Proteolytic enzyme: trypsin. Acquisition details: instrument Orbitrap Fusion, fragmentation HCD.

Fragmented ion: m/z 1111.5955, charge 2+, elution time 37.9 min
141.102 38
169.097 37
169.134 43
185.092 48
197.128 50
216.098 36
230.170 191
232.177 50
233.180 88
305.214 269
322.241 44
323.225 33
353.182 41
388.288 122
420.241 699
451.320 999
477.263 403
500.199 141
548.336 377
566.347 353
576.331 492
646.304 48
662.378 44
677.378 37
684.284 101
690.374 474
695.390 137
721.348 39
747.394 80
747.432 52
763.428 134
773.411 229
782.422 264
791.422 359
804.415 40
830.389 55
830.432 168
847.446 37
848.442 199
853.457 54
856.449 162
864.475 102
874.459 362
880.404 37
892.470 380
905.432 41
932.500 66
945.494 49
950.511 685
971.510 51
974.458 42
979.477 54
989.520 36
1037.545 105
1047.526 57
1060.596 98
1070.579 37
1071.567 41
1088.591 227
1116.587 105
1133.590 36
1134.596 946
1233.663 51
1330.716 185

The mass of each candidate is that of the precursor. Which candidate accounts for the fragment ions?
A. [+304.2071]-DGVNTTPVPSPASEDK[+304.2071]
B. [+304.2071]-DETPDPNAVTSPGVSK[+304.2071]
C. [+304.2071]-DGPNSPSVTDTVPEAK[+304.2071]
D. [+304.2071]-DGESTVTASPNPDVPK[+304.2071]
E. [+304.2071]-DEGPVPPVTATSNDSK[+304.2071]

A, namely [+304.2071]-DGVNTTPVPSPASEDK[+304.2071].

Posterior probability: 0.99
Fragment annotation:
| m/z | ion |
|---|---|
| 141.102 | internal PA-CO |
| 169.097 | internal PA |
| 169.134 | internal PV-CO |
| 185.092 | internal PS |
| 197.128 | internal PV |
| 216.098 | internal NT |
| 305.214 | intact tag |
| 353.182 | internal PSPA |
| 420.241 | b1 |
| 451.320 | y1 |
| 477.263 | b2 |
| 500.199 | internal PASED |
| 548.336 | a3 |
| 566.347 | y2 |
| 576.331 | b3 |
| 662.378 | a4 |
| 677.378 | y3-H2O |
| 690.374 | b4 |
| 695.390 | y3 |
| 763.428 | a5 |
| 773.411 | b5-H2O |
| 782.422 | y4 |
| 791.422 | b5 |
| 853.457 | y5 |
| 864.475 | a6 |
| 874.459 | b6-H2O |
| 892.470 | b6 |
| 932.500 | y6-H2O |
| 950.511 | y6 |
| 971.510 | b7-H2O |
| 989.520 | b7 |
| 1037.545 | y7 |
| 1060.596 | a8 |
| 1070.579 | b8-H2O |
| 1071.567 | b8-NH3 |
| 1088.591 | b8 |
| 1116.587 | y8-H2O |
| 1134.596 | y8 |
| 1233.663 | y9 |
| 1330.716 | y10 |